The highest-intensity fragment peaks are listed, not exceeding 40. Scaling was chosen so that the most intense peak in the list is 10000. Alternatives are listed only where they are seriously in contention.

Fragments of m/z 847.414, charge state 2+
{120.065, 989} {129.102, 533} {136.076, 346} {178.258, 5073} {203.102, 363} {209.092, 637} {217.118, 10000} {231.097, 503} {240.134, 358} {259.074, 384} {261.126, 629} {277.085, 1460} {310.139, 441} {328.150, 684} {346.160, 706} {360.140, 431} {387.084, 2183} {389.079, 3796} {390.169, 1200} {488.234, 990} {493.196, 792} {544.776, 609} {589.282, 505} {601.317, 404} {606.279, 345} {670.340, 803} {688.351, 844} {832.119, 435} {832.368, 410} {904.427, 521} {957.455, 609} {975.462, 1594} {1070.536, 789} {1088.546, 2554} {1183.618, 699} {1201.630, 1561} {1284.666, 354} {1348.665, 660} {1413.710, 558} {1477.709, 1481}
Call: TEEKTVSEALLM[Oxidation]EPT
Posterior probability: 99%
Mods: oxidation on M12; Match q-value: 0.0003; Organism: Homo sapiens; Measured neutral mass: 1692.813 Da; Order not shown by the fragments: T1-E2, S7-E8
Annotation:
120.065,y1
203.102,a2
217.118,y2
231.097,b2
259.074,int. M[Oxidation]E-H2O
261.126,int. LM[Oxidation]
277.085,int. M[Oxidation]E
328.150,y3-H2O
346.160,y3
360.140,b3
390.169,int. LM[Oxidation]E
488.234,b4
493.196,y4
544.776,b10²⁺
589.282,b5
601.317,b11²⁺
606.279,y5
670.340,b6-H2O
688.351,b6
904.427,b8
957.455,b9-H2O
975.462,b9
1070.536,b10-H2O
1088.546,b10
1183.618,b11-H2O
1201.630,b11
1284.666,b12-CH4SO
1348.665,b12
1413.710,b13-CH4SO
1477.709,b13

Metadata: Sample from Homo sapiens. Experimental condition: material: brain tumor tissue; clinical group: medulloblastoma; extract: HLA class II immunoprecipitation (Tü39 and L243). There was no protease digestion in this experiment. Fragmentation by HCD; spectra measured on Orbitrap Fusion Lumos.